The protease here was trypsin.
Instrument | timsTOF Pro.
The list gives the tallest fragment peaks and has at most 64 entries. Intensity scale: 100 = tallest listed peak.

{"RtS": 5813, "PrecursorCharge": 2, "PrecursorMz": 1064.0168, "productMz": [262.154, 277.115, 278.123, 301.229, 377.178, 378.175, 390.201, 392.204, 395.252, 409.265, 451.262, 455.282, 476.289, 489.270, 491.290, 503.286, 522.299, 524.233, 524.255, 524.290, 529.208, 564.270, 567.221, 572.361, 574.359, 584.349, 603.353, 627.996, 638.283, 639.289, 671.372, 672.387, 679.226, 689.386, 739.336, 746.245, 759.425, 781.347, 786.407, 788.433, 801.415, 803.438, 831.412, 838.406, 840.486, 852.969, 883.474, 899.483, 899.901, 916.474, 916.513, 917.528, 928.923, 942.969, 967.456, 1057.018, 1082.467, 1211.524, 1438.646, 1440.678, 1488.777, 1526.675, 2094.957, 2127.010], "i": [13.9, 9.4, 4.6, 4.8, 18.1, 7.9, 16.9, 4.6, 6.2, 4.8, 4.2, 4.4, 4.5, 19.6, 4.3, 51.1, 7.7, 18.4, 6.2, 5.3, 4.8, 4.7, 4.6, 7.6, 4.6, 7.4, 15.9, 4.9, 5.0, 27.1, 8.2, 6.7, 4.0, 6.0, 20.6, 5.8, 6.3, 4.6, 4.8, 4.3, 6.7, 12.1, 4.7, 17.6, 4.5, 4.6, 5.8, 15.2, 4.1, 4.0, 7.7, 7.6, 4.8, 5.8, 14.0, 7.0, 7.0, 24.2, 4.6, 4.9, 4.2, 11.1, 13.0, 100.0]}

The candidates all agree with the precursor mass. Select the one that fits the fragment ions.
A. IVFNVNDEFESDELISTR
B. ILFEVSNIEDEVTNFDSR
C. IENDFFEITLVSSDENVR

Select B (ILFEVSNIEDEVTNFDSR). Count of matched b and y ions: 1 for A, 14 for B and 1 for C.

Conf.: 0.99
Fragment assignments: 503.286 -> b4, 1211.524 -> y10, 739.336 -> y6, 489.270 -> LFEV internal, 377.178 -> y3, 838.406 -> y7, 390.201 -> LFE internal, 899.483 -> b8-NH3, 967.456 -> y8, 262.154 -> y2, 803.438 -> b7, 671.372 -> b6-H2O, 916.513 -> b8, 584.349 -> b5-H2O, 1082.467 -> y9, 524.255 -> y4, 689.386 -> b6, 638.283 -> y5, 786.407 -> b7-NH3, 1438.646 -> y12